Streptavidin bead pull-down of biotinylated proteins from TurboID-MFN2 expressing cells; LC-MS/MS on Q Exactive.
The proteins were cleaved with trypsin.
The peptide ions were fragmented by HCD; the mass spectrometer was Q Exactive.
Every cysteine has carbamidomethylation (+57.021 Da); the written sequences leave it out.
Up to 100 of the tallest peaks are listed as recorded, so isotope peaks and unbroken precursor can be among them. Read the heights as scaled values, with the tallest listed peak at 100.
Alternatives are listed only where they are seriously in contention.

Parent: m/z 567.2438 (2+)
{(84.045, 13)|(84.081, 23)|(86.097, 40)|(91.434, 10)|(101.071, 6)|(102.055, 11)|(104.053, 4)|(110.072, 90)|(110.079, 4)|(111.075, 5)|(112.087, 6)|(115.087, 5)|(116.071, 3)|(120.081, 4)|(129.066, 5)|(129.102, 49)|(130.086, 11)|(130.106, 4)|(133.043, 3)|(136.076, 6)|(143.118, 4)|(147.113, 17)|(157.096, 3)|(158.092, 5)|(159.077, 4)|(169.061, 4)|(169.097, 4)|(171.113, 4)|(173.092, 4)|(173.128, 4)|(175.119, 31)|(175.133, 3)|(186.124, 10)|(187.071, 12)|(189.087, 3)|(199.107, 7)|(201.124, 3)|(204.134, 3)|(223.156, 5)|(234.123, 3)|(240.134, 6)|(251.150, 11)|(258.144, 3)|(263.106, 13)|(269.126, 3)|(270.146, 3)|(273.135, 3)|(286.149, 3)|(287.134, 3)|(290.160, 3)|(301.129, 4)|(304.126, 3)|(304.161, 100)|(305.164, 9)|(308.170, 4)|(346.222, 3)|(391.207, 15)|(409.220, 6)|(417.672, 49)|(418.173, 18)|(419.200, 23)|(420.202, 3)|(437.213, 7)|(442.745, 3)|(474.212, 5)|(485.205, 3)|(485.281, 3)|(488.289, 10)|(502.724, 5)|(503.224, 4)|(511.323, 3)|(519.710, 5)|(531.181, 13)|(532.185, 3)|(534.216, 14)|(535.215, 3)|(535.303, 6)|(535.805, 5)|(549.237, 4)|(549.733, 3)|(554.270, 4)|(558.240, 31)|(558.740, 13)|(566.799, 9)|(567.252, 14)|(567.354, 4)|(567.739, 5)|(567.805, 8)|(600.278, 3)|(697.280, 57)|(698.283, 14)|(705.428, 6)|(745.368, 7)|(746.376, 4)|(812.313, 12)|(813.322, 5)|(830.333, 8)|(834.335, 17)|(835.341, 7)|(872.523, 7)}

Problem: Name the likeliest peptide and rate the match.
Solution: EGLHYDDER
Certainty: 99%
Also possible: -

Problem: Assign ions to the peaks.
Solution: imm(E-H2O) 84.045, imm(L/I) 86.097, a1 102.055, imm(H) 110.072, imm(H) iso1 111.075, imm(R-NH3) 112.087, imm(Y) 136.076, GL-CO internal 143.118, y1-NH3 158.092, a2 159.077, b2-H2O 169.061, GL internal 171.113, y1 175.119, b2 187.071, LH-CO internal 223.156, LH internal 251.150, HY-CO internal 273.135, y2-H2O 286.149, y2-NH3 287.134, HY internal 301.129, y2 304.161, y2 iso1 305.164, GLH internal 308.170, a4 409.220, y6 2+ 417.672, y6 2+ iso1 418.173, b4-H2O 419.200, b4-H2O iso1 420.202, b4 437.213, y7 2+ 474.212, y8 2+ 502.724, y8 2+ iso1 503.224, HYDD internal 531.181, HYDD internal iso1 532.185, y4 534.216, y4 iso1 535.215, p-H2O 2+ 558.240, p-H2O 2+ iso1 558.740, b5 600.278, y5 697.280, y5 iso1 698.283, b7-H2O 812.313, b7-H2O iso1 813.322, b7 830.333, y6 834.335, y6 iso1 835.341

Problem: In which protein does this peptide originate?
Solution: Cytoplasmic dynein 2 intermediate chain 1 (Dync2i1, Q8C761), residues 267 to 275.

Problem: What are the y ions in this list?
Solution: y1, y2, y4, y5, y6, y7 and y8.

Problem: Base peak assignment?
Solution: Ion y2 is the peak at m/z 304.161: the last 2 residues (ER), charge 1+.

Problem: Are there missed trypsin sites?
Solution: Zero missed sites.